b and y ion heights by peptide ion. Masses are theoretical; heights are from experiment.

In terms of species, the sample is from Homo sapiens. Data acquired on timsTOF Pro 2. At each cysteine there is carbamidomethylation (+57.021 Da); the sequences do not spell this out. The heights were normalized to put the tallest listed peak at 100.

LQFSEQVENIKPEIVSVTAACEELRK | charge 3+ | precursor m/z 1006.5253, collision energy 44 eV
242.150	42	b2
303.214	12	y2
389.218	28	b3
416.298	75	y3
476.250	14	b4
539.271	23	y9++
545.341	48	y4
588.806	74	y10++
605.293	41	b5
632.322	33	y11++
674.383	57	y5
733.352	39	b6
738.398	27	y13++
828.436	25	b14++
832.420	10	b7
834.414	20	y6
851.446	44	y15++
877.970	100	b15++
905.451	12	y7
915.493	25	y16++
961.463	44	b8
976.488	47	y8
1029.057	51	y18++
1075.505	24	b9
1077.536	9	y9
1092.581	10	b20++
1093.578	60	y19++
1143.112	88	y20++
1172.596	10	b21++
1176.604	41	y10
1188.589	49	b10
1207.141	51	y21++
1263.636	45	y11
1271.663	49	y22++
1301.639	9	b23++
1315.179	32	y23++
1316.684	9	b11
1362.705	25	y12
1388.713	50	y24++

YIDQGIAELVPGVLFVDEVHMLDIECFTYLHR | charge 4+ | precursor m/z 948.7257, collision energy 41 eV
392.182	31	b3
425.262	51	y3
520.240	94	b4
577.262	23	b5
588.325	43	y4
689.373	65	y5
690.346	35	b6
761.383	69	b7
867.908	42	y13++
890.425	40	b8
981.964	15	y15++
996.472	42	y7
1003.509	18	b9
1039.477	31	y16++
1089.011	63	y17++
1102.578	18	b10
1125.515	18	y8
1162.546	95	y18++
1220.135	85	b22++
1345.659	100	y22++
1355.721	38	b13
1466.710	17	y11
1551.775	40	y26++
1602.785	15	b28++

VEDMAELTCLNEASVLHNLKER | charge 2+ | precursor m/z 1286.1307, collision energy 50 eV
675.265	47	b6
788.349	100	b7
796.442	22	y6
1095.627	48	y9
1166.664	11	y10
1409.750	30	y12
1476.635	21	b13

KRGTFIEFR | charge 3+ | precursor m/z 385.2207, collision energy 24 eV
285.203	22	b2
322.187	47	y2
342.225	8	b3
352.216	17	b6++
443.272	18	b4
451.230	100	y3
513.280	9	y8++
564.314	24	y4
590.341	21	b5
703.425	12	b6
711.382	4	y5